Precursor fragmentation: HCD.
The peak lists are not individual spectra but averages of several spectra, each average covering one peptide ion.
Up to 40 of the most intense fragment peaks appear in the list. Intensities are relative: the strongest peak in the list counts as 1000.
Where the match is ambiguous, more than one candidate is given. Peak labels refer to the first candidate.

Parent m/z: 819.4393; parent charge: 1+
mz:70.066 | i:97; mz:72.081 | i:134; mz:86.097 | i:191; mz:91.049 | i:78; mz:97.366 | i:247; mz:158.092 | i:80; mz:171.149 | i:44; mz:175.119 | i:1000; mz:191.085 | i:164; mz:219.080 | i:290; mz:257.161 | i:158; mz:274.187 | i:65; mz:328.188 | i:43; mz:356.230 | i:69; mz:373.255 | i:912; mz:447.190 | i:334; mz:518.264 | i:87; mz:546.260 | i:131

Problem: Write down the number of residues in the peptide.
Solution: It contains 7 residues.

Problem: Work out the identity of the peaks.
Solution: 72.081 -> Imm-V, 86.097 -> Imm-L/I, 175.119 -> y1+, 191.085 -> a2+, 219.080 -> b2+, 274.187 -> y2+, 328.188 -> int LDV, 373.255 -> y3+, 447.190 -> b4+, 518.264 -> a5+, 546.260 -> b5+

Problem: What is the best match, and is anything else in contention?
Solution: SMLDVVR (almost certain)

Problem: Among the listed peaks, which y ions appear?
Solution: y1, y2 and y3.

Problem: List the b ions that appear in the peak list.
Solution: b2, b4 and b5.

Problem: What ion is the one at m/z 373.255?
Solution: The peak at m/z 373.255 is assigned to y3+, which represents the last 3 residues (VVR), charge 1+.